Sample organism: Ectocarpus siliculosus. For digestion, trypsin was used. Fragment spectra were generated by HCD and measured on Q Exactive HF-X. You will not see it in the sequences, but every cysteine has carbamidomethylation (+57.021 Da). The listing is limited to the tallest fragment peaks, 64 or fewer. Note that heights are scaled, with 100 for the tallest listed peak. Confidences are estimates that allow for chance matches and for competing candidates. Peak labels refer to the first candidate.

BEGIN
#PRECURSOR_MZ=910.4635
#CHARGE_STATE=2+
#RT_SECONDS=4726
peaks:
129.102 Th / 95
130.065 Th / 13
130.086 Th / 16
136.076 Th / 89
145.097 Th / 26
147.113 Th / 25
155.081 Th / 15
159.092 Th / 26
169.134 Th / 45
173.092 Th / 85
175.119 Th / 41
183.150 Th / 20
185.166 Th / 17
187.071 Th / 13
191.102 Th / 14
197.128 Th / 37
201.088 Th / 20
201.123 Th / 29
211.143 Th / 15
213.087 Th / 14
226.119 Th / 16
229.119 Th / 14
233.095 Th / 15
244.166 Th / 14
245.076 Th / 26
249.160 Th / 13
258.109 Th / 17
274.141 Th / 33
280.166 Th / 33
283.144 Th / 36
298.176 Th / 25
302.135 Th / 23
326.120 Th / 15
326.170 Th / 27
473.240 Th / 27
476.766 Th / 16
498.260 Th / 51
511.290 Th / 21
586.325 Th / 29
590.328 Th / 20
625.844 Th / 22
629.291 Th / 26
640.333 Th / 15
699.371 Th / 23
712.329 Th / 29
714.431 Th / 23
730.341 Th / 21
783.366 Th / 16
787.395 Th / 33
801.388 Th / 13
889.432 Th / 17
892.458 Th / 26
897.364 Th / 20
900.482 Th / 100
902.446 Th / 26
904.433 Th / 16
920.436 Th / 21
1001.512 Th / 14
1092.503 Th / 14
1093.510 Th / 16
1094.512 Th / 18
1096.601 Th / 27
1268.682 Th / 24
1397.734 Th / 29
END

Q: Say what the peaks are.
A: 191.102 y2 +AT, 920.436 y9, 187.071 b2 +AD, 511.290 b5 +KPV, 640.333 b6 +E, 787.395 b7 +F, 900.482 b8 +L, 1096.601 b10 +PV, 1268.682 b12 +TA, 1397.734 b13 +E, 699.371 b13++, 173.092 y2-H2O, 274.141 y3-H2O, 590.328 b11-H2O++, 625.844 b12-H2O++, 280.166 internal PVT-H2O, 298.176 internal PVT, 302.135 internal TAE, 326.170 internal PVE, 473.240 internal PVEF, 586.325 internal PVEFL

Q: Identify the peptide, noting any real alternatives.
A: ADKPVEFLPVTAEMTAT 0.99

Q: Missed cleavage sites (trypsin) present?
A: None present.